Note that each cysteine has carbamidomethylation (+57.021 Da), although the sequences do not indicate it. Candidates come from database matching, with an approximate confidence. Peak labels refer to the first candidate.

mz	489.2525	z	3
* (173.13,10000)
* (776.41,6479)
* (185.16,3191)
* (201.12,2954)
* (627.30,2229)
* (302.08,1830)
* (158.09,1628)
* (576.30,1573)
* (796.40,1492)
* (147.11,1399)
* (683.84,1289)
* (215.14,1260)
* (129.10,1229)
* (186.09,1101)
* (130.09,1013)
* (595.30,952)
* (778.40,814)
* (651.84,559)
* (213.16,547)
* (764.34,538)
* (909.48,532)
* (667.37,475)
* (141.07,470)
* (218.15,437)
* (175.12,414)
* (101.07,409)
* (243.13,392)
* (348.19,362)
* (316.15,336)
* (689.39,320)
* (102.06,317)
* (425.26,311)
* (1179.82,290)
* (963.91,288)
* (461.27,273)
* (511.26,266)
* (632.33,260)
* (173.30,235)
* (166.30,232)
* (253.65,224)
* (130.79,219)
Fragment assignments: 158.09 = a2; 576.30 = y9++; 796.40 = y6; 186.09 = b2; 778.40 = y6-H2O; 909.48 = y7; 667.37 = y5; 175.12 = y1; 101.07 = imm(Q); 102.06 = imm(E); 425.26 = y3; 511.26 = y8-NH3++; 632.33 = y10-NH3++
Rank 1: NAELEIENQHLR (95%)
Modifications: none; Calculated monoisotopic mass: 1464.7321 Da; Mass error: +2.4 ppm; Matched intensity: 20%; Cleavages seen: 7 of 11; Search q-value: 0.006; Residues the ladder does not order: N1-A2, L4-E5, N8-Q9, H10-L11

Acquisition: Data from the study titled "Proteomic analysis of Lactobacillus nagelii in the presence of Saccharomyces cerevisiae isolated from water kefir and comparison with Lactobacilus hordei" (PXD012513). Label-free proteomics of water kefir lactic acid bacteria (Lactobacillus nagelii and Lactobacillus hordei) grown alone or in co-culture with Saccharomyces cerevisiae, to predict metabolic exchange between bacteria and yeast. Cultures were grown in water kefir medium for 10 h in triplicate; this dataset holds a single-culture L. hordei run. Recorded for this sample: organism: Liquorilactobacillus hordei; strain: TMW 1.1822; material: whole culture cells; treatment: none (single culture); time: 10 hour; medium: water kefir medium. The protease used was trypsin. The instrument was Q Exactive HF, and the fragmentation method was HCD.